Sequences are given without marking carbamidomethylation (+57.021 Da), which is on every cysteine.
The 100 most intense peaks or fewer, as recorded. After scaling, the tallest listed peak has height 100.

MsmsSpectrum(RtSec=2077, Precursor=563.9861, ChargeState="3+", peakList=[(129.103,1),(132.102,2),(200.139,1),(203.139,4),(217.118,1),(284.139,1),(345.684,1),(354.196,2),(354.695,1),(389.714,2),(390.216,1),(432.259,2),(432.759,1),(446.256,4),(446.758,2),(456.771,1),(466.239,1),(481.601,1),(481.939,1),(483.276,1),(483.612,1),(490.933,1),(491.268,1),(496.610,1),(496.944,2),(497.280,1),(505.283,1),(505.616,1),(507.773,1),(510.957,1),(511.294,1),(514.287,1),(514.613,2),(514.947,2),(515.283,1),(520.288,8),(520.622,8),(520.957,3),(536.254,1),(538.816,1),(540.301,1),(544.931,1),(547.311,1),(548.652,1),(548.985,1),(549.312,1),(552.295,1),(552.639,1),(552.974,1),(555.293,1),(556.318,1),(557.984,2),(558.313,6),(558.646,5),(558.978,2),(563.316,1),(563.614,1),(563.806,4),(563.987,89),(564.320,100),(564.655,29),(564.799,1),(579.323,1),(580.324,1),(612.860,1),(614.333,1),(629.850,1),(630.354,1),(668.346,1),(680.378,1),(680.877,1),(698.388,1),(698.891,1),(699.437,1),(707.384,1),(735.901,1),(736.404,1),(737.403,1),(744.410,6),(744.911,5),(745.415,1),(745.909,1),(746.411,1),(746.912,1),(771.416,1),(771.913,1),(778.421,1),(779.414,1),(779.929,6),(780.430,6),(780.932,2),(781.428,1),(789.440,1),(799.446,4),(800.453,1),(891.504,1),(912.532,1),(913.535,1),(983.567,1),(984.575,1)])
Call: AKEHIQAIGKPWQAL (0.99)
Modifications: none
Chemical formula: C78H124N22O20
Calculated mass: 1688.9362 Da
Mass error: +0.1 ppm
Cleavages seen: 10 of 14
Order not fixed by the main ion series: A1-K2, E3-H4, G9-K10, P11-W12
Identified fragments: y1 at 132.102; b2 at 200.139; y2 at 203.139; int PW at 284.139; b6-17^2 at 345.684; b6^2 at 354.196; b6^2 M+1 at 354.695; b7^2 at 389.714; b7^2 M+1 at 390.216; b8^2 at 446.256; b8^2 M+1 at 446.758; y8^2 at 456.771; b4 at 466.239; b10^2 at 538.816; y10^2 at 556.318; precursor-18^3 at 557.984; precursor-17^3 at 558.313; precursor-17^3 M+1 at 558.646; precursor-17^3 M+2 at 558.978; precursor^3 at 563.987; precursor^3 M+1 at 564.320; precursor^3 M+2 at 564.655; b5 at 579.323; b5 M+1 at 580.324; y11^2 at 612.860; y5 at 614.333; b12^2 at 680.378; b12^2 M+1 at 680.877; b6 at 707.384; b13-17^2 at 735.901; b13-17^2 M+1 at 736.404; b13^2 at 744.410; b13^2 M+1 at 744.911; b13^2 M+2 at 745.415; b14-17^2 at 771.416; b14-17^2 M+1 at 771.913; b7 at 778.421; b14^2 at 779.929; b14^2 M+1 at 780.430; b14^2 M+2 at 780.932; b14^2 M+3 at 781.428; y7 at 799.446; y7 M+1 at 800.453; b8 at 891.504; y8 at 912.532; y8 M+1 at 913.535; y9 at 983.567; y9 M+1 at 984.575

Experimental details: The sample: run type: standard. MS2 fragmentation method: HCD. Sample: chemically synthesised peptides.